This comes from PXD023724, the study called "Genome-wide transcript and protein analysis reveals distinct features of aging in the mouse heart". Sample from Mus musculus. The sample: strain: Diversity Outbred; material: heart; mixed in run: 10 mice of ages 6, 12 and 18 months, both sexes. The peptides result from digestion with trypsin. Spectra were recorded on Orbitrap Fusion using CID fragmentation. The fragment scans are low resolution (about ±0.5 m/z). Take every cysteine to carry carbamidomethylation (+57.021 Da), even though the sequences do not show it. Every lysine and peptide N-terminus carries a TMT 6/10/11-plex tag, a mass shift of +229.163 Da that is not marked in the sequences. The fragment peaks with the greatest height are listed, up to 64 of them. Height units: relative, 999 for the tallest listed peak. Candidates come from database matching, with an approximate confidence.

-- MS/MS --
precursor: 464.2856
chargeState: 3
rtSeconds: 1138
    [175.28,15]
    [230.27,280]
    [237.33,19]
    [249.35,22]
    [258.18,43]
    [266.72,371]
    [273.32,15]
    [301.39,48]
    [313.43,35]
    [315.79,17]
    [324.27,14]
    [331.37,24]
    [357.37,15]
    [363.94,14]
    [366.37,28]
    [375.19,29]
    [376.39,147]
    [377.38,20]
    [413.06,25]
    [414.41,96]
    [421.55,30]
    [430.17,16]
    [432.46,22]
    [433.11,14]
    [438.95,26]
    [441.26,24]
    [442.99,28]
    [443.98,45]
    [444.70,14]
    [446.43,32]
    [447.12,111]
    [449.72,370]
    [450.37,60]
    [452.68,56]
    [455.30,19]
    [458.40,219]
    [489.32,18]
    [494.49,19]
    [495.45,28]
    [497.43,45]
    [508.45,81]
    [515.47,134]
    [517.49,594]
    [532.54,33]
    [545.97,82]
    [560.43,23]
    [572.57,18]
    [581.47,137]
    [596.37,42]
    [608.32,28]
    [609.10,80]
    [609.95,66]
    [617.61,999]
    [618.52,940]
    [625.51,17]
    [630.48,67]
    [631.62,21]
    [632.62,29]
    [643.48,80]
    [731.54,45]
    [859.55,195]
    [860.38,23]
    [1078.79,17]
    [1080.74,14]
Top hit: ALTQTDRK
Confidence: 99%
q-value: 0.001; From protein: Mitochondrial calcium uniporter regulator 1 (Mcur1, Q9CXD6); Protein positions: 291-298; Taxon: Mus musculus
Assignments: 376.39 y1, 532.54 y2, 266.72 y2^2, 438.95 y5^2, 545.97 y7^2, 301.39 b1, 414.41 b2, 515.47 b3, 643.48 b4, 859.55 b6, 508.45 b7^2, 630.48 y3-NH3, 731.54 y4-NH3, 497.43 b3-H2O, 313.43 b4-H2O^2, 458.40 parent-H2O^3, 377.38 y1 isotope, 631.62 y3-NH3 isotope, 860.38 b6 isotope